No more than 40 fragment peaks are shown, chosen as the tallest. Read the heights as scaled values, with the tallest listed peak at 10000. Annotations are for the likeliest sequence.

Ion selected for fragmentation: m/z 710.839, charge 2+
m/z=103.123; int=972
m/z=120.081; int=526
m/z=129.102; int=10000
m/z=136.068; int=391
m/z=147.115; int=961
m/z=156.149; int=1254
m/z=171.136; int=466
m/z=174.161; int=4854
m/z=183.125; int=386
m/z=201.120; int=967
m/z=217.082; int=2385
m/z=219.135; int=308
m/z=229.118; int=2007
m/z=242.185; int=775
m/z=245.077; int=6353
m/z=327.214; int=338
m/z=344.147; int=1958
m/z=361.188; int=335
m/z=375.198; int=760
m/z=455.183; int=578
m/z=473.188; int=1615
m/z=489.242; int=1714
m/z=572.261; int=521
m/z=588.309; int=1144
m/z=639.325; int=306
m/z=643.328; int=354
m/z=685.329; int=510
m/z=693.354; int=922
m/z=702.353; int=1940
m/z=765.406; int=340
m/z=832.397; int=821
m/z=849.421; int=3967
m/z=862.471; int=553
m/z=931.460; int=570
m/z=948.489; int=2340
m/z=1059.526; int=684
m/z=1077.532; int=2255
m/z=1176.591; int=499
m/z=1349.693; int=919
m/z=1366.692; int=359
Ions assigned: y1 147.12 | y3 375.20 | y4 489.24 | y5 588.31 | y6 702.35 | y7 849.42 | y8 948.49 | y9 1077.53 | y10 1176.59 | b2 245.08 | b3 344.15 | b4 473.19 | b5 572.26 | y1-H2O 129.10 | y6-NH3 685.33 | y7-NH3 832.40 | y8-NH3 931.46 | y9-H2O 1059.53 | a2 217.08 | internal-EV 229.12 | internal-VFN 361.19 | immonium F 120.08
Candidate peptides:
  DEVEVFNVNNNK | 99%
Modifications: none; Formula: C60H93N17O23; Calculated monoisotopic mass: 1419.6630 Da; Intensity explained: 74%; Bond coverage: 9 of 11; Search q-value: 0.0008; Measured neutral mass: 1419.663 Da; Peptide ends: one end was not made by the enzyme; Order not fixed by the main ion series: D1-E2

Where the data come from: Protein digestion was performed with trypsin.